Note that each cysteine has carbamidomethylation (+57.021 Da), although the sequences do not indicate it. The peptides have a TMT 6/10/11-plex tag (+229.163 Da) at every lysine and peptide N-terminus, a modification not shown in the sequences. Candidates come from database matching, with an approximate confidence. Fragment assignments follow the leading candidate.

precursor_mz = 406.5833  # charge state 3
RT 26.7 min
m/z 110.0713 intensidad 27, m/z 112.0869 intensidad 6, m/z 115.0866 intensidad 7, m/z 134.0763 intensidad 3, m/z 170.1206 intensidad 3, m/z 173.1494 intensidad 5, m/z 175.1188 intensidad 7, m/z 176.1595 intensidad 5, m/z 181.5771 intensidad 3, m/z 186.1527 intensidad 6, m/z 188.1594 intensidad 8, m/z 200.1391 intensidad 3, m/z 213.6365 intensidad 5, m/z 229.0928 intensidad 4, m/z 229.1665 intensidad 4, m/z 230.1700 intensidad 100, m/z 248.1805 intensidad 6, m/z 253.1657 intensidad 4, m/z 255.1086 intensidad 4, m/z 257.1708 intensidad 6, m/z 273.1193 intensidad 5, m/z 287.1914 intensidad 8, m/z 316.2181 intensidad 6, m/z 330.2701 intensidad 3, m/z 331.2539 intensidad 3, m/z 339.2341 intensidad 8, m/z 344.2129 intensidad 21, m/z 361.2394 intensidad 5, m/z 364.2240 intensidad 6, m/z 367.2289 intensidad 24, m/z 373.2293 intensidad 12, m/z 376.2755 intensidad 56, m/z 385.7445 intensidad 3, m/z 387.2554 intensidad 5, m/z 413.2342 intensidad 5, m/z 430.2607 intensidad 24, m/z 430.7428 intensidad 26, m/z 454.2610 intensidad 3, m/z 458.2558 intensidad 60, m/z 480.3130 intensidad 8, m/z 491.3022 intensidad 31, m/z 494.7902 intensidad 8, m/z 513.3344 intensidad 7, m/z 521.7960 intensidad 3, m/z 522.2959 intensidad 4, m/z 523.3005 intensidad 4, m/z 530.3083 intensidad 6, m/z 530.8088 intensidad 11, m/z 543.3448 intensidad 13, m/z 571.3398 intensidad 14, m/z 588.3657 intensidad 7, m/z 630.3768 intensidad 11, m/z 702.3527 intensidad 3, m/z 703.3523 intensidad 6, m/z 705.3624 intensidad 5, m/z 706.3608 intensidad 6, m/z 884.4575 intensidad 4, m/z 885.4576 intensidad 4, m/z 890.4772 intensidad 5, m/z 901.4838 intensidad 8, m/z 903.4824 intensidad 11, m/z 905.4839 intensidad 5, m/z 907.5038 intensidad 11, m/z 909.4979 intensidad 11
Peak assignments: 376.2755 y1 | 491.3022 y2 | 287.1914 b1 | 344.2129 b2 | 458.2558 b3 | 571.3398 b4 | 364.2240 b5++ | 630.3768 y3-NH3 | 316.2181 a2 | 430.2607 a3 | 543.3448 a4 | 112.0869 immonium R-NH3 | 230.1700 intact tag
Match: GGNLRDK
Chance of being right: 99%
PTMs: only the fixed ones | Calculated mass: 1216.7294 Da | Mass error: -1.1 ppm | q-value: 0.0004 | Protein match: Leucine-rich repeat-containing protein 59 (Lrrc59, Q922Q8) | Location: 8-14 | Organism: Mus musculus

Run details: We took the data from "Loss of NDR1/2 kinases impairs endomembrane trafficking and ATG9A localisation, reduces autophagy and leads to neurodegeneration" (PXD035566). Taxon: Mus musculus. Experimental condition: strain: C57BL/6J background; material: hippocampus; time: postnatal day 20; extract: total proteome (phospho-enrichment flow-through), high-pH reversed-phase fraction; tmt mix: 5 control and 5 Ndr1/2 double knockout hippocampi; fraction: high-pH fraction 4. Protein cleavage by trypsin. The fragmentation method was HCD, and the measurements were made on Orbitrap Eclipse.